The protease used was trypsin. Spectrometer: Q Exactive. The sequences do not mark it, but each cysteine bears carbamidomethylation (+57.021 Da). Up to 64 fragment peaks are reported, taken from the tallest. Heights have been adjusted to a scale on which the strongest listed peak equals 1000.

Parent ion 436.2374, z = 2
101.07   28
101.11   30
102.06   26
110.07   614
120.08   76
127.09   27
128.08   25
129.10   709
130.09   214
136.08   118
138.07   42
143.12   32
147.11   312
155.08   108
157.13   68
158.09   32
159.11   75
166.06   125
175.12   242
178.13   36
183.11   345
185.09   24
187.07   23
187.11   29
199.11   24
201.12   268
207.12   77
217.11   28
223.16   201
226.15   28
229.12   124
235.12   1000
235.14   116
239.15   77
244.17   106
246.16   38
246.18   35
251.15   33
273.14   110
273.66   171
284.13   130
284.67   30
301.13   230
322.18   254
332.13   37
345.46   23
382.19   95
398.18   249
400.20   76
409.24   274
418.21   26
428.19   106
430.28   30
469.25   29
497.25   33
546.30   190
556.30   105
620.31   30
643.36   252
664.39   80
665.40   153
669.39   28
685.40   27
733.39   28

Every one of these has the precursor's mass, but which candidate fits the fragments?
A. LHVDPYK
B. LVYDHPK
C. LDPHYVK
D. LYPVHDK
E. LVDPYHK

C

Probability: 0.98
What each peak is:
mz,ion
101.11,immonium K
110.07,immonium H
129.10,y_1-18
130.09,y_1-17
136.08,immonium Y
147.11,y_1
201.12,a_2
229.12,b_2
246.18,y_2
273.66,y_4(2+)
322.18,y_5(2+)
398.18,int(PHY)
400.20,int(HYV)
409.24,y_3
497.25,int(PHYV)
546.30,y_4
643.36,y_5